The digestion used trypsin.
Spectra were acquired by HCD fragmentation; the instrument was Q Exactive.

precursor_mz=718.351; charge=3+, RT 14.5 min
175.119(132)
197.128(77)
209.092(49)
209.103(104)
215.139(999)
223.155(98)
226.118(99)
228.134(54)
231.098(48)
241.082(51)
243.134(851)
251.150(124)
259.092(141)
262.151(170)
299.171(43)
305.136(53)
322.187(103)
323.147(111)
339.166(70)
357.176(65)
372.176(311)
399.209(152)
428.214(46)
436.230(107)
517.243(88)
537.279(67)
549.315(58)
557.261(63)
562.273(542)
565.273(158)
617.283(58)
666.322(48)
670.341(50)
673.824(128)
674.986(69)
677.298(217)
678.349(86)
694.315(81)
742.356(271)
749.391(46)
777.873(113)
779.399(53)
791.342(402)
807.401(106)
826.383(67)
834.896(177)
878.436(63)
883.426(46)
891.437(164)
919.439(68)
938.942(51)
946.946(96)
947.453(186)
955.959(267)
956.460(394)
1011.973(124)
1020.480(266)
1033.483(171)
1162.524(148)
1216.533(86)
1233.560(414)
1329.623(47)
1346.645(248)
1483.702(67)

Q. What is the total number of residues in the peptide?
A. Length: 18 residues.

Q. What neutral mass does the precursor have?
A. First m/z − 1.00728, then × 3: 2152.031 Da.

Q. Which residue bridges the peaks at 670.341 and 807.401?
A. Observed 137.060, residue mass 137.059, matched to histidine (H).

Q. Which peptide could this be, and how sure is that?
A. IEELNAHLAENKNDYHSR (prob. 0.99)

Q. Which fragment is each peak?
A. a2+ 215.139 | b2+ 243.134 | y4+ 562.273 | y10+ 1233.560 | y6+ 791.342 | y16++ isotope 956.460 | b3+ 372.176 | y12++ 742.356 | y16++ 955.959 | y17++ 1020.480 | y11+ 1346.645 | y5+ 677.298 | y16-NH3++ 947.453 | y14++ 834.896 | y8+ 1033.483 | y2+ 262.151 | y15++ 891.437 | y3+ 399.209 | y9+ 1162.524 | int EE 259.092 | y1+ 175.119 | y11++ 673.824 | y17-NH3++ 1011.973 | int HL 251.150 | y13++ 777.873 | int NAH 323.147 | int LNAH 436.230 | b7+ 807.401 | int AH 209.103 | int AHL 322.187 | int HL-CO 223.155 | y16-H2O++ 946.946 | y8++ 517.243 | y10-NH3+ 1216.533 | int ELN-H2O 339.166 | y7+ 919.439 | y12+ 1483.702 | y14-NH3++ 826.383 | int ELN 357.176 | y10++ 617.283 | int LN 228.134 | int EE-H2O 241.082 | b6+ 670.341 | int EE-CO 231.098 | y11-NH3+ 1329.623 | int ELNA 428.214 | int LNA 299.171

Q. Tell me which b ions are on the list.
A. b2, b3, b6 and b7.

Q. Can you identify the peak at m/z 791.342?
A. You are looking at y6+ at m/z 791.342, which corresponds to the last 6 residues (NDYHSR), charge 1+.

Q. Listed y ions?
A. y1, y2, y3, y4, y5, y6, y7, y8, y9, y10, y11, y12, y13, y14, y15, y16 and y17.